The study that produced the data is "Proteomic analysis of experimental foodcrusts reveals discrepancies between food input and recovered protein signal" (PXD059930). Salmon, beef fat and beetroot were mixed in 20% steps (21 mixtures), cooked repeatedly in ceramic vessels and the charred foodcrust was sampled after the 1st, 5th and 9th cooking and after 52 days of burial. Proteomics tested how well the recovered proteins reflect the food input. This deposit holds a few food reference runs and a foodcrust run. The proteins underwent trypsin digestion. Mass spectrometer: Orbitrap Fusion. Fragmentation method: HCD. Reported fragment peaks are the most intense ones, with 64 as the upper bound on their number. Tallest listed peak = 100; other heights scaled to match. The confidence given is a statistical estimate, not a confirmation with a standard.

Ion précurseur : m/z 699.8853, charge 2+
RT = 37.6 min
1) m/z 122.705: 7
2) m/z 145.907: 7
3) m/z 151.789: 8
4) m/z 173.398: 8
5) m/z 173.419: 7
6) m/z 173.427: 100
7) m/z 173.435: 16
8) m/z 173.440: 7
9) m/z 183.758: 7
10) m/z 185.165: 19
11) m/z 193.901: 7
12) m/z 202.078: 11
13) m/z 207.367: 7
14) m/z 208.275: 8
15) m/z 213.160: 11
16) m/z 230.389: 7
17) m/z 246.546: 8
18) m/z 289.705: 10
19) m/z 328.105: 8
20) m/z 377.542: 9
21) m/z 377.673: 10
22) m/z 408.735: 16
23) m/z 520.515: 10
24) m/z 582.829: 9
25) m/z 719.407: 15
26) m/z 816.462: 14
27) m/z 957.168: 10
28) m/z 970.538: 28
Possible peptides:
  VLDTPGPPGAISFK	very likely, 90%
Chemical formula: C65H103N15O19
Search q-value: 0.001
Measured neutral mass: 1397.756 Da
Interpreted peaks:
| m/z | ion |
|---|---|
| 970.538 | y10 |
| 185.165 | a2 |
| 408.735 | y8^2 |
| 719.407 | y7 |
| 816.462 | y8 |
| 213.160 | b2 |